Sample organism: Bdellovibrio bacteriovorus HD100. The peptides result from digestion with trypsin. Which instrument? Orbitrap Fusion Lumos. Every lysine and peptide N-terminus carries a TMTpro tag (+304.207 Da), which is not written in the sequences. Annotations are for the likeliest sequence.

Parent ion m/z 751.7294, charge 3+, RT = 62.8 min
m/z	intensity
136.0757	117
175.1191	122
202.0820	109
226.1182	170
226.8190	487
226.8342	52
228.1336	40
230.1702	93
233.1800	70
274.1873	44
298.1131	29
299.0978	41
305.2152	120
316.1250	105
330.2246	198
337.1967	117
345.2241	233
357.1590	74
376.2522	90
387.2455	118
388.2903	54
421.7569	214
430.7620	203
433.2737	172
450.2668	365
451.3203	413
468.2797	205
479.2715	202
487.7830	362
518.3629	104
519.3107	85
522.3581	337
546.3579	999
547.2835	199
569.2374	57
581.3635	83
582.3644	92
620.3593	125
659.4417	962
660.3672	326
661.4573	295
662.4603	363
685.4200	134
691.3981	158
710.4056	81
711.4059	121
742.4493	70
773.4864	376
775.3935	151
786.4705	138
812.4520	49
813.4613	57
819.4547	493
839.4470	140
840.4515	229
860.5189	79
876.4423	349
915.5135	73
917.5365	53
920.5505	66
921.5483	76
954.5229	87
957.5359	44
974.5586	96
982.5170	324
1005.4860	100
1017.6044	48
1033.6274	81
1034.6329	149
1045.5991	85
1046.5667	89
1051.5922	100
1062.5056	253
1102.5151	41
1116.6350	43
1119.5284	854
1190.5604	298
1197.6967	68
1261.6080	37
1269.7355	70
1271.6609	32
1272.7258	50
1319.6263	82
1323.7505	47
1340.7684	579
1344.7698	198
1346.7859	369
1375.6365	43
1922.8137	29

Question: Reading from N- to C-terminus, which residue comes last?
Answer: K, lysine.

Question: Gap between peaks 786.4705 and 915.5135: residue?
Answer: Between the peaks lies a gap of 129.0430, matching glutamate (E), for which the residue mass is 129.0426.

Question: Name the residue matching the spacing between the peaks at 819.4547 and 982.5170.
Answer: The two peaks differ by 163.0623; this matches tyrosine (Y), residue mass 163.0633.

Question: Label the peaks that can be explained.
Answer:
136.08 → imm. Y
305.22 → intact tag
451.32 → y1
519.31 → b2
522.36 → y2
620.36 → b3
685.42 → y3
691.40 → b4
786.47 → y4
819.45 → b5
915.51 → y5
954.52 → a6
982.52 → b6
1271.66 → y8

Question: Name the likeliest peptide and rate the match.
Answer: DVTAQYPQMETYAK
Probability: 0.99

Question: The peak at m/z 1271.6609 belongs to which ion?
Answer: The peak at m/z 1271.6609 is the ion y8, which here means the last 8 residues (PQMETYAK), charge 1+.

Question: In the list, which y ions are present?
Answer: y1, y2, y3, y4, y5 and y8.